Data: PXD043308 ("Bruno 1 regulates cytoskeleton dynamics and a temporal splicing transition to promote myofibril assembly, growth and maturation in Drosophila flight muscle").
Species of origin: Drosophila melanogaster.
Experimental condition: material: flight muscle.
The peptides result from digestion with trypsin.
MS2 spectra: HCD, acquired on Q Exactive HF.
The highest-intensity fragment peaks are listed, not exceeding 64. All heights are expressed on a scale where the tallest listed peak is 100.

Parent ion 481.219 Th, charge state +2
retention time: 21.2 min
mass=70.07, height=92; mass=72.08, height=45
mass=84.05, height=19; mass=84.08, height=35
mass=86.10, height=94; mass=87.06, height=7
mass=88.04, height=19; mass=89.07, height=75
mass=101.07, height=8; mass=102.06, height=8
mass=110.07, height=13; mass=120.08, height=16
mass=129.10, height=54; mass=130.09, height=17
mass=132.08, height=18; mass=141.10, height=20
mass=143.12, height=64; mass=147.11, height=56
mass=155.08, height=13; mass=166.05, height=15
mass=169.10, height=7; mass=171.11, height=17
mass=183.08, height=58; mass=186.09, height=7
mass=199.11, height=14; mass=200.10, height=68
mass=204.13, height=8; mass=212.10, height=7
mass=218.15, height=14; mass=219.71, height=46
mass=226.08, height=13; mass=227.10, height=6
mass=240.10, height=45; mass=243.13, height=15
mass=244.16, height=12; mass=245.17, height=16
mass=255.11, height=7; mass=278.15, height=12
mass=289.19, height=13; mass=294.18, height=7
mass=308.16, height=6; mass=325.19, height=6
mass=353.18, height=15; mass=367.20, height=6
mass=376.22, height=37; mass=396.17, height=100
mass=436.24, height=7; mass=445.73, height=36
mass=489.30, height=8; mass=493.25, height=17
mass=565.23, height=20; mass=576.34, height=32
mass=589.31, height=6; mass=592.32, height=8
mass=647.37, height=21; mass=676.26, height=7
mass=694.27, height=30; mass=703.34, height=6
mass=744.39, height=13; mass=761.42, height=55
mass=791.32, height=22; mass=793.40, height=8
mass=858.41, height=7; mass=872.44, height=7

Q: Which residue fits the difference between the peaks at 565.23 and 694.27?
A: The gap is 129.04, which matches glutamate (E), residue mass 129.04.

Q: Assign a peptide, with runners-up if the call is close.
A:
* AVPEEC(+57.02)EK: 98%

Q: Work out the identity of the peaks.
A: imm P = 70.07; imm V = 72.08; imm E-18 = 84.05; imm K-17 = 84.08; imm E = 102.06; y1-18 = 129.10; y1-17 = 130.09; a2 = 143.12; y1 = 147.11; b2 = 171.11; y6^2 = 396.17; y4 = 565.23; y5-18 = 676.26; y5 = 694.27; y6 = 791.32

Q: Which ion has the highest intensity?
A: m/z 396.17, ion y6^2, the last 6 residues (PEECEK), charge 2+.